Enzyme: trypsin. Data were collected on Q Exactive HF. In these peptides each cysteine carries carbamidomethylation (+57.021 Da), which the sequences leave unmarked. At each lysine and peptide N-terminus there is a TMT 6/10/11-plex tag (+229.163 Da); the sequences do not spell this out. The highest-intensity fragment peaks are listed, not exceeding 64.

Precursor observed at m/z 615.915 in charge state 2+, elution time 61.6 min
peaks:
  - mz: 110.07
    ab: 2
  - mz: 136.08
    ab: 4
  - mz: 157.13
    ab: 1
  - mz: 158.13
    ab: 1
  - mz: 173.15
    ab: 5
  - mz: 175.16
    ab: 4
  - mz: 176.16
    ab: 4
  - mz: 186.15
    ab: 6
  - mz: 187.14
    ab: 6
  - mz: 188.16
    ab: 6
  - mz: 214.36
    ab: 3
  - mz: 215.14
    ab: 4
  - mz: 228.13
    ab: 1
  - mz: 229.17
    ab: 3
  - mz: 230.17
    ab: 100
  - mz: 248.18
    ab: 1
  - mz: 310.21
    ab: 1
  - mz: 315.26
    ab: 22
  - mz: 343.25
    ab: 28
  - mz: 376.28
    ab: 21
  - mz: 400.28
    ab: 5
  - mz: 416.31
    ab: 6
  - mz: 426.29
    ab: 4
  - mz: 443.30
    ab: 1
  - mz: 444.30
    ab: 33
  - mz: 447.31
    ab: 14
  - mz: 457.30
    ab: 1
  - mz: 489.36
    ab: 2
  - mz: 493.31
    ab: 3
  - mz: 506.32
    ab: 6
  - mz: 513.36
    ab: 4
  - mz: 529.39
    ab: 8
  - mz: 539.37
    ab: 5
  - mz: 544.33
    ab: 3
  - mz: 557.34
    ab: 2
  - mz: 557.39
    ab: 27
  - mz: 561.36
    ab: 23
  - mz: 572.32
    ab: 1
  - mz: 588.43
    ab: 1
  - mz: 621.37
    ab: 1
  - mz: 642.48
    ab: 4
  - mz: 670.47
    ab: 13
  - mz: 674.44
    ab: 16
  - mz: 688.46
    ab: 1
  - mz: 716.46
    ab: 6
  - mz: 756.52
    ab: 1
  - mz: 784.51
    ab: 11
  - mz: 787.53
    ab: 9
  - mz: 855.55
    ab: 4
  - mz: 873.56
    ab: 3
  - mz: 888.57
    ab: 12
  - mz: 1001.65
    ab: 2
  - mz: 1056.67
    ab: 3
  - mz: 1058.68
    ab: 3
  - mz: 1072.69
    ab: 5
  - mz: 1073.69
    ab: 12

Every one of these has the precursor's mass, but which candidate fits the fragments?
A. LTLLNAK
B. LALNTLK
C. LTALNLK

Answer: A
The b and y ion matches total 12 for A, 5 for B and 7 for C.

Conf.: 99%
What each peak is:
int TL-28 187.14
int TL 215.14
int LN 228.13
whole tag 230.17
a1 315.26
b1 343.25
y1 376.28
a2 416.31
b2-18 426.29
b2 444.30
y2 447.31
a3 529.39
b3-18 539.37
y3-17 544.33
b3 557.39
y3 561.36
a4 642.48
b4 670.47
y4 674.44
a5 756.52
b5 784.51
y5 787.53
b6 855.55
y6 888.57